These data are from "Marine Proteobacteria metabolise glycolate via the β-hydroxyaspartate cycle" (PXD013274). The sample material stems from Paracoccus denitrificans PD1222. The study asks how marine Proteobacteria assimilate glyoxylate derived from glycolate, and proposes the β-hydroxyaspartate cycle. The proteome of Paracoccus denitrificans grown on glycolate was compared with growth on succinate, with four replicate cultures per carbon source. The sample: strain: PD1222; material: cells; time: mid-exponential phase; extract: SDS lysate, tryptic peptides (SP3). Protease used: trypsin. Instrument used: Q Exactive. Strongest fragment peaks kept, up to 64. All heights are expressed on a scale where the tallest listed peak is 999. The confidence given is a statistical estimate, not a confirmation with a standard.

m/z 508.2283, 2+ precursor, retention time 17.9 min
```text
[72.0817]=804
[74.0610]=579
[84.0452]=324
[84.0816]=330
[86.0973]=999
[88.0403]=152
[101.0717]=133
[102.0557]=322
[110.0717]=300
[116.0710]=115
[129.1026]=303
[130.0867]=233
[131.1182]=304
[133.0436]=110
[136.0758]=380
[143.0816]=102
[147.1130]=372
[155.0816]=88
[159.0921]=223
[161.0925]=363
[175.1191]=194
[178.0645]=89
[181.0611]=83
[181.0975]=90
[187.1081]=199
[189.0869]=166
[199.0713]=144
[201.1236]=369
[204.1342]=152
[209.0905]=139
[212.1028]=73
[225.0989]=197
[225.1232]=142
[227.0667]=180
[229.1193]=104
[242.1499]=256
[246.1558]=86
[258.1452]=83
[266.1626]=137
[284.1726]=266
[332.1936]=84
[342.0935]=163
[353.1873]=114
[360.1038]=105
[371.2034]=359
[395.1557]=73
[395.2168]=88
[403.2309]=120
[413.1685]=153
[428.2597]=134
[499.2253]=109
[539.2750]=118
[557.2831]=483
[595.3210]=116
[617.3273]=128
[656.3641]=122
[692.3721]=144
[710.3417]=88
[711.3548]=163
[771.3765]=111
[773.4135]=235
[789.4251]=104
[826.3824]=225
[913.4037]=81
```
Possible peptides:
1) EDDVWSHK (confidence 99%)
Calculated monoisotopic mass: 1014.4407 Da | Error: +1.4 ppm | Bonds covered: 6 of 7 | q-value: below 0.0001 | Protein match: Exodeoxyribonuclease III Xth (Pden_2372, A1B4L8) | Protein positions: 156-163 | Protein's organism: Paracoccus denitrificans | Neutral mass: 1014.442 Da
Annotated peaks: 72.0817 immonium V; 557.2831 y4; 147.1130 y1; 371.2034 y3; 84.0816 immonium K-17; 84.0452 immonium E-18; 102.0557 a1; 129.1026 y1-18; 110.0717 immonium H; 284.1726 y2; 130.0867 y1-17; 159.0921 immonium W; 227.0667 b2-18; 342.0935 b3-18; 88.0403 immonium D; 266.1626 y2-18; 539.2750 y4-18; 771.3765 y6; 499.2253 precursor-18^2; 360.1038 b3